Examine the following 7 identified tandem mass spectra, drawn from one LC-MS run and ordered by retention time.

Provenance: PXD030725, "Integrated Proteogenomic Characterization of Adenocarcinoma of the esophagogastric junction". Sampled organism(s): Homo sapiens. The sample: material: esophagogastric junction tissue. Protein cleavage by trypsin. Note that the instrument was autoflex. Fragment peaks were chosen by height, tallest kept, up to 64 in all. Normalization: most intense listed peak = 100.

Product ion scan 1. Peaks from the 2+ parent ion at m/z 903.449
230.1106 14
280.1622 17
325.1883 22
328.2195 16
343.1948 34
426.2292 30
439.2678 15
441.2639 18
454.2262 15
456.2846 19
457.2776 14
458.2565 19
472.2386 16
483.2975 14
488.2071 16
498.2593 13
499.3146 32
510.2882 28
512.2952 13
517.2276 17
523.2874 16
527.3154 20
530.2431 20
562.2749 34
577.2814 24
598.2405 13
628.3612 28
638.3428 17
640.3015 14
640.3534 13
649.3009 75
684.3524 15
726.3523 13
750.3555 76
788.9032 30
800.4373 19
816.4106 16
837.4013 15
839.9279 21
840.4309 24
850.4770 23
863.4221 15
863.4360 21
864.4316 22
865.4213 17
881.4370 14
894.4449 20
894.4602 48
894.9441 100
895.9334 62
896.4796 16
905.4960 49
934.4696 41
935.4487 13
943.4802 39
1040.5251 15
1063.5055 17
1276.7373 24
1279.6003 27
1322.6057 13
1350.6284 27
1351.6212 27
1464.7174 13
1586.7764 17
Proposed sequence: QTLLAESEALTSYSHR
Chance of being right: 99%
Matched peaks: 230.1106 b2; 325.1883 b3-H2O; 343.1948 b3; 456.2846 b4; 510.2882 b5-NH3; 527.3154 b5; 562.2749 y4; 638.3428 b6-H2O; 640.3015 y11^2; 649.3009 y5; 750.3555 y6; 788.9032 y14^2; 816.4106 b15^2; 863.4360 y7; 864.4316 y7 M+1; 894.4449 parent-H2O^2; 894.9441 parent-NH3^2; 934.4696 y8; 943.4802 b9; 1063.5055 y9; 1279.6003 y11; 1350.6284 y12; 1351.6212 y12 M+1

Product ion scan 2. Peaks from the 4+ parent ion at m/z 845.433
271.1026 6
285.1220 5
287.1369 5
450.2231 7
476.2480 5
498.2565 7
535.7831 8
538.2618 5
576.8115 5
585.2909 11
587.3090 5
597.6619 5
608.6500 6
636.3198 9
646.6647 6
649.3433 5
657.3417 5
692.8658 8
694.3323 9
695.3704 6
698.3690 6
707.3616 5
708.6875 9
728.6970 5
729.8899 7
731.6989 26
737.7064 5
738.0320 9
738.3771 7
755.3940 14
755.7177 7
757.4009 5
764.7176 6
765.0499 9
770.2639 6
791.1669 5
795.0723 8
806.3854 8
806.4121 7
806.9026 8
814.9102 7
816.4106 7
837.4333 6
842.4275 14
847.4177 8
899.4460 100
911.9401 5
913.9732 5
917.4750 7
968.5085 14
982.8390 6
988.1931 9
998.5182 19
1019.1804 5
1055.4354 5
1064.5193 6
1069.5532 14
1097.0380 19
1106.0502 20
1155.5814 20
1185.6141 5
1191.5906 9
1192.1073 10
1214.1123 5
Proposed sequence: MASQFQIHHLGHPQPILMGSVAVGSGLSWHR
Chance of being right: 90%
Matched peaks: 287.1369 int ASQ; 450.2231 y8^2; 498.2565 y3; 538.2618 b14^3; 585.2909 y4; 694.3323 b12^2; 698.3690 y5; 708.6875 b19^3; 737.7064 b20^3; 738.3771 y6-NH3; 755.3940 y6; 806.3854 b7; 806.9026 b14^2; 842.4275 y7; 899.4460 y8; 968.5085 b17^2; 998.5182 y9; 1069.5532 y10; 1097.0380 b20-H2O^2; 1106.0502 b20^2; 1155.5814 b21^2

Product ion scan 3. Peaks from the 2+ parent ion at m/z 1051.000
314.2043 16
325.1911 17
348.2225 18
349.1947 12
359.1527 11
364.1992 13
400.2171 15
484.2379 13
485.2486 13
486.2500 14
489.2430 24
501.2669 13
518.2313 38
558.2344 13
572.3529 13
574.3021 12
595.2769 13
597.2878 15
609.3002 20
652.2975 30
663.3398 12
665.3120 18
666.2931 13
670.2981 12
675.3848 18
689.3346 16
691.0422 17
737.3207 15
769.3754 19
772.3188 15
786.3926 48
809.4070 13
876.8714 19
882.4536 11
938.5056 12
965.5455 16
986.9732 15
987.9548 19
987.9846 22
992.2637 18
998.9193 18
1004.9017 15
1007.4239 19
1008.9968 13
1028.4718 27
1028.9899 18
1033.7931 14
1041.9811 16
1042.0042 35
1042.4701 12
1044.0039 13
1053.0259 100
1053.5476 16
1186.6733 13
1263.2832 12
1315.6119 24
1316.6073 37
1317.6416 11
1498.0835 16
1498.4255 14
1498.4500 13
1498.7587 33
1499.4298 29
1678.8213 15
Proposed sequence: QLSATEGVPQVYYFGPC[Carbamidomethyl]GK
Chance of being right: 90%
Matched peaks: 359.1527 int ATEG; 400.2171 b4; 484.2379 b5-NH3; 501.2669 b5; 518.2313 y5; 665.3120 y6; 670.2981 b7-NH3; 769.3754 b8-NH3; 786.3926 b8; 986.9732 y18^2; 1042.0042 parent-H2O^2; 1315.6119 y11; 1316.6073 y11 M+1

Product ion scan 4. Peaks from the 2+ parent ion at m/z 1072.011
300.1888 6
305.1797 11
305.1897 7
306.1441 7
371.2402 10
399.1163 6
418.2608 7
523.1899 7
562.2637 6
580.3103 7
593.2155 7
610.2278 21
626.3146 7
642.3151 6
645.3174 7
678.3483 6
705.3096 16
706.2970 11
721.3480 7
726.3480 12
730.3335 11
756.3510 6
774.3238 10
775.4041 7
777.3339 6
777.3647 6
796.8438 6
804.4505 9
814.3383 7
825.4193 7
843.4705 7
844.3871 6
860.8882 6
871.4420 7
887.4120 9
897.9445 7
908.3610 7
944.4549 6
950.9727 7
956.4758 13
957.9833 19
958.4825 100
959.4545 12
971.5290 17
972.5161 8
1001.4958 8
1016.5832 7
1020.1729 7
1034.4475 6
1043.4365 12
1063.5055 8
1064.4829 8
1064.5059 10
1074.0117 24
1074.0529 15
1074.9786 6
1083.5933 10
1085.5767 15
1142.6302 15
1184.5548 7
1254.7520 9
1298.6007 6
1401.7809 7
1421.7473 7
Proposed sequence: AC[Carbamidomethyl]YQSISSYGGQIFYLGTK
Chance of being right: 90%
Matched peaks: 305.1797 y3; 418.2608 y4; 523.1899 b4; 610.2278 b5; 705.3096 b6-H2O; 706.2970 b6-NH3; 956.4758 y17^2; 1063.5055 parent-NH3^2; 1083.5933 y10

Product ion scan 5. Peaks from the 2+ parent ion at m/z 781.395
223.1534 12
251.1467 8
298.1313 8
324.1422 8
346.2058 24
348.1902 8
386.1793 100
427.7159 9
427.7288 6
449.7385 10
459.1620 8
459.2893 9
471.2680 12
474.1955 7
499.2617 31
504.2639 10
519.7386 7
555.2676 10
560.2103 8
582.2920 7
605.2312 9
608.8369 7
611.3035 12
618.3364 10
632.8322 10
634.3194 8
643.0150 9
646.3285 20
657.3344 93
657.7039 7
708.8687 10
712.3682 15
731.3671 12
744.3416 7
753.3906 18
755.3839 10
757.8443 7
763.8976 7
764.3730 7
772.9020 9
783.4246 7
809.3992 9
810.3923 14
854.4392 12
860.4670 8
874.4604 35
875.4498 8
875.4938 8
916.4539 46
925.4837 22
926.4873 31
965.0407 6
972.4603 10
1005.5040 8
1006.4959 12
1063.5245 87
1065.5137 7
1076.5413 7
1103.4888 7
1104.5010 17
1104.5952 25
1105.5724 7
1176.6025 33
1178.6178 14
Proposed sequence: TFHIFYYMIAGAK
Chance of being right: 99%
Matched peaks: 223.1534 int HI-CO; 251.1467 int HI; 346.2058 y4; 386.1793 b3; 459.2893 y5; 471.2680 a4; 474.1955 int FYY; 499.2617 b4; 618.3364 a5; 646.3285 b5; 657.3344 y11^2; 753.3906 y7; 809.3992 b6; 916.4539 y8; 972.4603 b7; 1063.5245 y9; 1103.4888 b8; 1176.6025 y10

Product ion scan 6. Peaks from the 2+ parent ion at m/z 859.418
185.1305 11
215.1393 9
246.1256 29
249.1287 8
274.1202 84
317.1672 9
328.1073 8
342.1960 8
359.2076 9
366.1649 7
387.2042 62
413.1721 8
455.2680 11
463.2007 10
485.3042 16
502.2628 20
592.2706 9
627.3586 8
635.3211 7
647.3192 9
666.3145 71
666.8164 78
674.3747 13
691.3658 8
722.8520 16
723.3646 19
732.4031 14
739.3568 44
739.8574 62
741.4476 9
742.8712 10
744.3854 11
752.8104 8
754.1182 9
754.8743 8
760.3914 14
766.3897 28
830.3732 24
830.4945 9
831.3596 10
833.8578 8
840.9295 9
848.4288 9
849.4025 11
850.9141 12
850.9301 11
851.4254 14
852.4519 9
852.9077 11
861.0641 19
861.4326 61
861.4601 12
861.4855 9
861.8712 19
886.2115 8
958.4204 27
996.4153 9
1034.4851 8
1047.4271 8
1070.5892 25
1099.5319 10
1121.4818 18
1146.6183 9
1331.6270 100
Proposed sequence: C[Carbamidomethyl]LIPLYQSFYEER
Chance of being right: 90%
Matched peaks: 246.1256 a2; 274.1202 b2; 359.2076 a3; 387.2042 b3; 502.2628 int PLYQ; 666.3145 y10^2; 666.8164 y10^2 M+1; 722.8520 y11^2; 732.4031 a6; 760.3914 b6; 830.3732 y6; 958.4204 y7; 1121.4818 y8; 1331.6270 y10

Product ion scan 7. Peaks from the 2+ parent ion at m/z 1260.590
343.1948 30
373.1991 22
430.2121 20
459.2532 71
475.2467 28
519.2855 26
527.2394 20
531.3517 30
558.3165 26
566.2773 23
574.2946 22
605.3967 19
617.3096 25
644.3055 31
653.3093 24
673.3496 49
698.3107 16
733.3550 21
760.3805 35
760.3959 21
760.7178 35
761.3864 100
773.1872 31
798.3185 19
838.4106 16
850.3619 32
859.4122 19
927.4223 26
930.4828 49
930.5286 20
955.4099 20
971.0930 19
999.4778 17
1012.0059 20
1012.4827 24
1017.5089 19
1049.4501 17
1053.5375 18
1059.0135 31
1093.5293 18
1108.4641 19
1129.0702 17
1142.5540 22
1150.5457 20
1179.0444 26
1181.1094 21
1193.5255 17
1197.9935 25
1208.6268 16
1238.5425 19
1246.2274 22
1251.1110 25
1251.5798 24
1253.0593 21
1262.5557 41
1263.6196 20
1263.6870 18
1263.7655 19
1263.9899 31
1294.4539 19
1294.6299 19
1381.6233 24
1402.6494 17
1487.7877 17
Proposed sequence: QGMLDVAEELC[Carbamidomethyl]QESGLSVDPSQK
Chance of being right: 90%
Matched peaks: 430.2121 b4; 459.2532 y4; 644.3055 b6; 673.3496 y6; 698.3107 b7-NH3; 760.3805 y7; 930.4828 y9; 955.4099 b9-H2O; 1017.5089 y10; 1093.5293 y20-H2O^2; 1251.5798 parent-H2O^2